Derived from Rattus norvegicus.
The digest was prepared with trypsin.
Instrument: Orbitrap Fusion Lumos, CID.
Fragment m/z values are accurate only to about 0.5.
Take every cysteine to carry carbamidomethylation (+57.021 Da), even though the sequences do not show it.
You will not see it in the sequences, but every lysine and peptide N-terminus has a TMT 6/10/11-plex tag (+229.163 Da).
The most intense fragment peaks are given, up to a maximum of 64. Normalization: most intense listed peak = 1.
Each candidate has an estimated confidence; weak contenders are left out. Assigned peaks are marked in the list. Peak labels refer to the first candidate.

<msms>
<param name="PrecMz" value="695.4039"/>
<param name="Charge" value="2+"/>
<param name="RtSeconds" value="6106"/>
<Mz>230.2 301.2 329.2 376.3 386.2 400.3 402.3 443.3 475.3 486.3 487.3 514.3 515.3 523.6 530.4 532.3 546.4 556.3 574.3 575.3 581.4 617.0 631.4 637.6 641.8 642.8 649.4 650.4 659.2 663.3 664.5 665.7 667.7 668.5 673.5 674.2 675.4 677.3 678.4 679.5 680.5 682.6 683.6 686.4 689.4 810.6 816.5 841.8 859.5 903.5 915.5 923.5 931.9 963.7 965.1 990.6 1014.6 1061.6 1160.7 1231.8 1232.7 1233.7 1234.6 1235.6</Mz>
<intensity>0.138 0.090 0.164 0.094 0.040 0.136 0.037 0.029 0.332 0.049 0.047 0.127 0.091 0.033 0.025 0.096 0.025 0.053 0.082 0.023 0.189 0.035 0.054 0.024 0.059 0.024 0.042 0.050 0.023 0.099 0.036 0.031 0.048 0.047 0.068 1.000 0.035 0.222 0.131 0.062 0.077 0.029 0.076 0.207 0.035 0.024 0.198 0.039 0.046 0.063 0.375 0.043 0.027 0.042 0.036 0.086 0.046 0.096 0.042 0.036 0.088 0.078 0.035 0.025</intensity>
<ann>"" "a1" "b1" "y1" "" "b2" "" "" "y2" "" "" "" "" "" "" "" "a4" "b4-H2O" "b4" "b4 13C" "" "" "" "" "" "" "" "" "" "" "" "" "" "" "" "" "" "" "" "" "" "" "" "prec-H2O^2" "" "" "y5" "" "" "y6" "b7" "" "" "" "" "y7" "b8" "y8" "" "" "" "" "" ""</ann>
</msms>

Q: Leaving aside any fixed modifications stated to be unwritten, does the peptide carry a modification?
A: Modifications to report: none.

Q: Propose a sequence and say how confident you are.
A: VASSPEDVK
Match confidence: 0.98
Competing matches: none